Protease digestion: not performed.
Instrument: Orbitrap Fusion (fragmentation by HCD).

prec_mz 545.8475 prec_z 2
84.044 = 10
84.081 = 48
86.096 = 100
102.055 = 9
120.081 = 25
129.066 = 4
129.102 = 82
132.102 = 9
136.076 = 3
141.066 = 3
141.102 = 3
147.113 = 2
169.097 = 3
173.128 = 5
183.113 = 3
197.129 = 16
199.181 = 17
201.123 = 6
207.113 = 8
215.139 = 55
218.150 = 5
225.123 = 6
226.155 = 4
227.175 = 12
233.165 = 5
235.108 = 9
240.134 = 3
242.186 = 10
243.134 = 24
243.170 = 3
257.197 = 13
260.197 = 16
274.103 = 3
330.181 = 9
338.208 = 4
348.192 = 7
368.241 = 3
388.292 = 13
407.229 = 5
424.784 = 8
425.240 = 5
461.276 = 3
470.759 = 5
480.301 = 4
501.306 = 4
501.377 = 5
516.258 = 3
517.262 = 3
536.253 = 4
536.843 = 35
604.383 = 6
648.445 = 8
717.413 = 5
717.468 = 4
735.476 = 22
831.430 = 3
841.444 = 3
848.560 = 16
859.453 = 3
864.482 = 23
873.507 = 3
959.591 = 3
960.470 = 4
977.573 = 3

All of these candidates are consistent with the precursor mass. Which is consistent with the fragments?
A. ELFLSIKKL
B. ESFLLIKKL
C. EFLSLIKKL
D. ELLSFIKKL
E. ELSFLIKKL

D, sequence ELLSFIKKL. Matches (b and y ions) = 9 for A, 6 for B, 6 for C, 12 for D and 9 for E.

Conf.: very strong
Peak identities: 84.04: immonium E-H2O, 84.08: immonium K-NH3, 86.10: immonium L/I, 102.06: a1+, 120.08: immonium F, 132.10: y1+, 173.13: LS-CO internal, 183.11: LS-H2O internal, 201.12: LS internal, 207.11: SF-CO internal, 215.14: a2+, 225.12: b2-H2O+, 235.11: SF internal, 242.19: y2-H2O+, 243.13: b2+, 243.17: y2-NH3+, 257.20: KK internal, 260.20: y2+, 330.18: LSF-H2O internal, 338.21: b3-H2O+, 348.19: LSF internal, 368.24: y6++, 388.29: y3+, 424.78: y7++, 425.24: b4-H2O+, 480.30: b8++, 501.38: y4+, 536.84: precursor-H2O++, 648.45: y5+, 717.47: y6-H2O+, 735.48: y6+, 848.56: y7+, 959.59: b8+
Apparently also in the isolation window: ILFSEGLIKA (2+), giving 218.15: y2+, 227.18: b2+, 461.28: b4+, 717.41: y7+, 864.48: y8+, 873.51: b8+, 977.57: y9+